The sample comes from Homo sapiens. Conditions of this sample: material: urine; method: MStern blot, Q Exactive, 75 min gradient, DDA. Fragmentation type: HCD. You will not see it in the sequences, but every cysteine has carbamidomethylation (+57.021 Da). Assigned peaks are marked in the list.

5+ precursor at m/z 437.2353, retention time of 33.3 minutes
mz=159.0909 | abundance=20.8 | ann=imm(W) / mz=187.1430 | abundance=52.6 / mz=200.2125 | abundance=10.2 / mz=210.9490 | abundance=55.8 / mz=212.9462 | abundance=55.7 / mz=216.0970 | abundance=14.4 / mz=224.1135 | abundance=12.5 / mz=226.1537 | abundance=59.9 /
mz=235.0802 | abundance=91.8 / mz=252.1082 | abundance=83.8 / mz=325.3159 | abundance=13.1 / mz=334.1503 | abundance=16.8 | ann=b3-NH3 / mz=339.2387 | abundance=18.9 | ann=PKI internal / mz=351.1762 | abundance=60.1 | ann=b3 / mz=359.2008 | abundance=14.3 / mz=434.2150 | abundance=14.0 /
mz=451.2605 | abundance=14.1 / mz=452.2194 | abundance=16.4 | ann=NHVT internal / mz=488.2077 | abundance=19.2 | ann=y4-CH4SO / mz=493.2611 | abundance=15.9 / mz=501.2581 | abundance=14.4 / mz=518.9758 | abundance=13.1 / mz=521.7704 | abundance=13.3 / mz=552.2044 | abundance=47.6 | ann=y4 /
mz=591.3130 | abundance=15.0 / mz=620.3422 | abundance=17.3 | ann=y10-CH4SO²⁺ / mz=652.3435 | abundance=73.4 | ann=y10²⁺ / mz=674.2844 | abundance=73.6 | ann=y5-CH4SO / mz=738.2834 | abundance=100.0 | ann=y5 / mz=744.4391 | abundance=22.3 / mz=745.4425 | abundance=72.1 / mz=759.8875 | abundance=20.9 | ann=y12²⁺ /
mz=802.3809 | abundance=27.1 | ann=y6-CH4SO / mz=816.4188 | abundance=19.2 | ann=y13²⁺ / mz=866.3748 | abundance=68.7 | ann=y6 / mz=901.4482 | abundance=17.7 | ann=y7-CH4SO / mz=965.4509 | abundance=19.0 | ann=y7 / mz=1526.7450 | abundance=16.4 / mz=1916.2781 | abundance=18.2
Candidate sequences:
#1 VNHVTLSQPKIVKWDRDM[Oxidation] 90%
Precursor error: +1.7 ppm; Intensity explained: 48%; Cleavages seen: 8 of 17; Organism: Homo sapiens; Observed mass: 2181.140 Da